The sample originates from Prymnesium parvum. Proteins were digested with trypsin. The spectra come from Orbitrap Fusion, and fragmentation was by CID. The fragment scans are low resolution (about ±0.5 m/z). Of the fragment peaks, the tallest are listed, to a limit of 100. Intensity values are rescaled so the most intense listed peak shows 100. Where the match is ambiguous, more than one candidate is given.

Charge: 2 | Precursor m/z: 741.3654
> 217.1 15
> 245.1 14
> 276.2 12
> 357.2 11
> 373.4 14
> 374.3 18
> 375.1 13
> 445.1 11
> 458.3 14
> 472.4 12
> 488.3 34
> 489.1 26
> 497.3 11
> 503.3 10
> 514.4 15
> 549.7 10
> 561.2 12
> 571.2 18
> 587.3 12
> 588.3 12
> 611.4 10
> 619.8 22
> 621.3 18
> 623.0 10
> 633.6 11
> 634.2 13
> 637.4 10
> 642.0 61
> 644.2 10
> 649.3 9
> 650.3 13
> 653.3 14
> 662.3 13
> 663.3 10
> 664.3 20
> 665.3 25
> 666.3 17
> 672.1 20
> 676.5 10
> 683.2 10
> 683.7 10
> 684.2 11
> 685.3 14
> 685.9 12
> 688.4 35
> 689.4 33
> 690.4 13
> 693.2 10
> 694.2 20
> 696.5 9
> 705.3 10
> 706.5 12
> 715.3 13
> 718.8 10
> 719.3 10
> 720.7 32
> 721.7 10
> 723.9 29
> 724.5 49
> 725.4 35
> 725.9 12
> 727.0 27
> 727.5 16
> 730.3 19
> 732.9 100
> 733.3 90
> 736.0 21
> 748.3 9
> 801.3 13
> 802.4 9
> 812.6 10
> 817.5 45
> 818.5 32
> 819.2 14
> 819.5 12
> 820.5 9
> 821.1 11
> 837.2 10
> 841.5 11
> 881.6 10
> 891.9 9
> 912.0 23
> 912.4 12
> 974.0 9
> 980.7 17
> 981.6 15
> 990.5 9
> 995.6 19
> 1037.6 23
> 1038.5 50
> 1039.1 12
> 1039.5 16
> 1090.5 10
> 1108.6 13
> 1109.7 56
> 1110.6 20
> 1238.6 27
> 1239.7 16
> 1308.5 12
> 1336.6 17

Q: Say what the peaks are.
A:
a2: 217.1
b2: 245.1
y3: 373.4
b3: 374.3
b4: 445.1
y4: 488.3
y5: 587.3
b6: 665.3
y6: 688.4
prec-H2O(2+): 732.9
prec-NH3(2+): 733.3
y7: 817.5
y8: 980.7
y9: 1037.6
y10-H2O: 1090.5
y10: 1108.6
b10: 1109.7
b10+i: 1110.6

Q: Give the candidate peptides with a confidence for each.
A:
1. LMEAGYETVDVVR [0.99]